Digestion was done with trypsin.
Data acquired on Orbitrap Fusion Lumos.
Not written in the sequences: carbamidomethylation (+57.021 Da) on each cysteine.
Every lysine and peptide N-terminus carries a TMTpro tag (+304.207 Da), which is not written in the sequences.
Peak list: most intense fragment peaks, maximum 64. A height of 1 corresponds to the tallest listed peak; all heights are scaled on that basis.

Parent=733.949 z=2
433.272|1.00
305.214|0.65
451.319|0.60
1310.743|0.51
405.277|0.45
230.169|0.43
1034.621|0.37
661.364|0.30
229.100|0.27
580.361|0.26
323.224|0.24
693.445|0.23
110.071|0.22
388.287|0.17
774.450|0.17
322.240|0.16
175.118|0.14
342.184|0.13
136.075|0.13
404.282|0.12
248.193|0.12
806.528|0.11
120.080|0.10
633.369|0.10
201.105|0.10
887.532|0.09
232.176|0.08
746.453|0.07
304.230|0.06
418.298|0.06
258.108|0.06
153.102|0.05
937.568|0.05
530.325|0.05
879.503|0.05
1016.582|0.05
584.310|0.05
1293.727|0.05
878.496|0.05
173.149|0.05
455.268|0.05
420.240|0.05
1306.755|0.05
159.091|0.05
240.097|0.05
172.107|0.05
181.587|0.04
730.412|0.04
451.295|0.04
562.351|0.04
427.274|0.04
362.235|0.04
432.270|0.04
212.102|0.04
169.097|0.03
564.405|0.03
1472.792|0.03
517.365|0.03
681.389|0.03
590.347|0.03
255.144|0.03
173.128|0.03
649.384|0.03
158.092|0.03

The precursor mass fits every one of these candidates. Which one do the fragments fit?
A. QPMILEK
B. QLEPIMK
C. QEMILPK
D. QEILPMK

A

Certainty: secure
Fragment annotation:
ion	m/z
y1 +K	451.319
y2 +E	580.361
y3 +L	693.445
y4 +I	806.528
y5 +M	937.568
y6 +P	1034.621
b1 +Q	433.272
b2 +P	530.325
b3 +M	661.364
b4 +I	774.450
b5 +L	887.532
b6 +E	1016.582
y2-H2O	562.351
a1	405.277
a3	633.369
a4	746.453
internal PM-CO	201.105
internal PM	229.100
internal PMI	342.184
internal PMIL	455.268
internal PMILE	584.310
whole tag	305.214